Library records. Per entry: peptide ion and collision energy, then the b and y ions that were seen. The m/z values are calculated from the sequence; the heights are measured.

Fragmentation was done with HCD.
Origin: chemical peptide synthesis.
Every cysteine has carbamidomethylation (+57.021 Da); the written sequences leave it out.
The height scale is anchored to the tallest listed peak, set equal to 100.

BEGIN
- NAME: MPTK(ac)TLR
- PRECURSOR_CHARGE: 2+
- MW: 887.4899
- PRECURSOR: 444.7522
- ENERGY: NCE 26
	175.1190 (3) <y1>
	229.1005 (3) <b2>
	330.1482 (2) <b3>
	330.7056 (6) <y5^2>
	379.2320 (100) <y6^2>
	389.2507 (6) <y3>
	559.3562 (10) <y4>
	660.4039 (30) <y5>
	757.4567 (55) <y6>
END

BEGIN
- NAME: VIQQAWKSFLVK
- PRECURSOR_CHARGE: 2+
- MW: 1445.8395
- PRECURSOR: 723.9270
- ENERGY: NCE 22
	147.1128 (55) <y1>
	213.1598 (20) <b2>
	246.1812 (30) <y2>
	341.2183 (23) <b3>
	469.2769 (11) <b4>
	540.3140 (36) <b5>
	593.3657 (27) <y5>
	617.8508 (100) <y10^2>
	650.8743 (17) <b11^2>
	674.3928 (21) <y11^2>
	721.4607 (20) <y6>
	726.3933 (34) <b6>
	907.5400 (47) <y7>
	978.5771 (50) <y8>
	1088.5887 (19) <b9>
	1106.6357 (54) <y9>
	1201.6729 (32) <b10>
	1234.6942 (33) <y10>
	1300.7412 (40) <b11>
END

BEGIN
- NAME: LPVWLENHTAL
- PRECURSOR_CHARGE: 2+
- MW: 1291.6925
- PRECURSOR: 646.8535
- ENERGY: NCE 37
	132.1019 (24) <y1>
	211.1441 (100) <b2>
	310.2125 (25) <b3>
	441.2456 (19) <y4>
	496.2918 (13) <b4>
	555.2885 (11) <y5>
	609.3759 (6) <b5>
	684.3311 (15) <y6>
	797.4152 (20) <y7>
	983.4945 (51) <y8>
	1082.5629 (14) <y9>
	1179.6157 (6) <y10>
END

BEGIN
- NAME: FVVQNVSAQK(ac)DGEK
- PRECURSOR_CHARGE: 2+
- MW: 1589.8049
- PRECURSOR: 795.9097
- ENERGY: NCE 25
	147.1128 (3) <y1>
	247.1441 (45) <b2>
	333.1768 (7) <y3>
	346.2125 (11) <b3>
	448.2038 (11) <y4>
	474.2711 (8) <b4>
	588.3140 (12) <b5>
	618.3093 (12) <y5>
	623.3071 (14) <y11^2>
	672.8413 (32) <y12^2>
	687.3824 (18) <b6>
	746.3679 (13) <y6>
	774.4145 (3) <b7>
	817.4050 (19) <y7>
	904.4371 (100) <y8>
	973.5101 (1) <b9>
	1003.5055 (27) <y9>
	1117.5483 (53) <y10>
	1143.6157 (3) <b10>
	1245.6069 (32) <y11>
	1344.6754 (23) <y12>
	1444.7067 (1) <b13>
END

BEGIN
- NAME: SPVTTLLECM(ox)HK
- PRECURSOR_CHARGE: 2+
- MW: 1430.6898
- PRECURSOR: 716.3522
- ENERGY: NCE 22
	147.1128 (36) <y1>
	185.0921 (19) <b2>
	284.1605 (55) <b3>
	385.2082 (33) <b4>
	486.2558 (26) <b5>
	574.7756 (50) <y9^2>
	591.2378 (50) <y4>
	599.3399 (47) <b6>
	624.3098 (47) <y10^2>
	672.8361 (35) <y11^2>
	712.4240 (36) <b7>
	720.2803 (82) <y5>
	833.3644 (100) <y6>
	841.4666 (30) <b8>
	946.4485 (52) <y7>
	1047.4962 (57) <y8>
	1148.5326 (56) <b10>
	1247.6123 (21) <y10>
	1285.5916 (22) <b11>
END

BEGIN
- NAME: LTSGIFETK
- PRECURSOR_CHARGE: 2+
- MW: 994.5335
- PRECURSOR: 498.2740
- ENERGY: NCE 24
	147.1128 (2) <y1>
	215.1390 (46) <b2>
	248.1605 (6) <y2>
	359.1925 (3) <b4>
	377.2031 (2) <y3>
	391.2082 (4) <y7^2>
	441.7320 (5) <y8^2>
	472.2766 (2) <b5>
	524.2715 (12) <y4>
	637.3555 (3) <y5>
	694.3770 (12) <y6>
	781.4091 (100) <y7>
	882.4567 (26) <y8>
END

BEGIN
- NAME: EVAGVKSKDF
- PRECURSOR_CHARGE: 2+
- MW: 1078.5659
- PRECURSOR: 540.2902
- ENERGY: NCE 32
	166.0863 (29) <y1>
	229.1183 (43) <b2>
	281.1132 (28) <y2>
	300.1554 (6) <b3>
	312.6712 (2) <y5^2>
	357.1768 (9) <b4>
	362.2054 (2) <y6^2>
	390.7162 (15) <y7^2>
	409.2082 (11) <y3>
	426.2347 (62) <y8^2>
	456.2453 (5) <b5>
	457.7507 (28) <b9^2>
	475.7689 (19) <y9^2>
	496.2402 (27) <y4>
	584.3402 (2) <b6>
	624.3351 (54) <y5>
	671.3723 (2) <b7>
	723.4036 (10) <y6>
	780.4250 (45) <y7>
	799.4672 (6) <b8>
	851.4622 (100) <y8>
	914.4942 (8) <b9>
	950.5306 (8) <y9>
END

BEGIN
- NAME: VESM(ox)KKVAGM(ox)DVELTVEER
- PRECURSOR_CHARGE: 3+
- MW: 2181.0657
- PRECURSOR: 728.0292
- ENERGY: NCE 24
	229.1183 (33) <b2>
	304.1616 (33) <y2>
	604.7861 (33) <b11^2>
	633.3203 (67) <y5>
	654.3203 (67) <b12^2>
	718.8416 (67) <b13^2>
	746.4043 (67) <y6>
	875.4469 (100) <y7>
	977.4846 (33) <y17^2>
END

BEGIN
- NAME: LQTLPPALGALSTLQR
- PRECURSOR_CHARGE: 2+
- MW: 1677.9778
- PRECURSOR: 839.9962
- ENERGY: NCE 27
	242.1499 (15) <b2>
	343.1976 (24) <b3>
	456.2816 (7) <b4>
	563.8326 (2) <y11^2>
	604.3413 (2) <y5>
	612.3589 (100) <y12^2>
	668.9010 (2) <y13^2>
	717.4254 (1) <y6>
	834.5084 (2) <b8>
	845.4839 (7) <y8>
	958.5680 (3) <y9>
	1126.6578 (10) <y11>
	1223.7107 (89) <y12>
	1336.7947 (3) <y13>
	1437.8424 (7) <y14>
END

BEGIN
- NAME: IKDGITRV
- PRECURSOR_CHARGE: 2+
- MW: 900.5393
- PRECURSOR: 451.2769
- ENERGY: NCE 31
	242.1863 (5) <b2>
	357.2133 (3) <b3>
	375.2350 (5) <y3>
	394.7349 (33) <y7^2>
	488.3191 (2) <y4>
	545.3406 (40) <y5>
	660.3675 (100) <y6>
	788.4625 (14) <y7>
END

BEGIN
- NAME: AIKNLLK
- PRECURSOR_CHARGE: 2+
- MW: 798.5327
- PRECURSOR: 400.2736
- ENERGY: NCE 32
	147.1128 (40) <y1>
	185.1284 (13) <b2>
	260.1969 (17) <y2>
	308.2130 (10) <y5^2>
	313.2234 (9) <b3>
	364.7551 (17) <y6^2>
	373.2809 (13) <y3>
	427.2664 (13) <b4>
	487.3239 (42) <y4>
	540.3504 (18) <b5>
	615.4188 (100) <y5>
	653.4344 (3) <b6>
	728.5029 (8) <y6>
END

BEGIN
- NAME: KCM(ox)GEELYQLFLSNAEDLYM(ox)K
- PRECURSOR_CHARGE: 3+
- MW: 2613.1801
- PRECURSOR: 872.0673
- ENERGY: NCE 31
	147.1128 (10) <y1>
	289.1329 (2) <b2>
	294.1482 (33) <y2>
	376.1411 (3) <b6^2>
	432.6831 (13) <b7^2>
	457.2115 (39) <y3>
	500.2262 (7) <y8^2>
	514.2148 (23) <b8^2>
	570.2956 (22) <y4>
	578.2441 (29) <b9^2>
	622.2324 (9) <b5>
	634.7861 (28) <b10^2>
	685.3225 (23) <y5>
	708.3203 (7) <b11^2>
	751.2750 (38) <b6>
	808.3784 (2) <b13^2>
	814.3651 (24) <y6>
	864.3590 (100) <b7>
	885.4022 (20) <y7>
	900.9184 (4) <b15^2>
	965.4397 (2) <b16^2>
	999.4452 (29) <y8>
	1027.4224 (44) <b8>
	1086.4772 (56) <y9>
	1155.4810 (53) <b9>
	1199.5613 (29) <y10>
	1268.5649 (29) <b10>
	1346.6296 (19) <y11>
	1415.6334 (10) <b11>
	1459.7137 (8) <y12>
END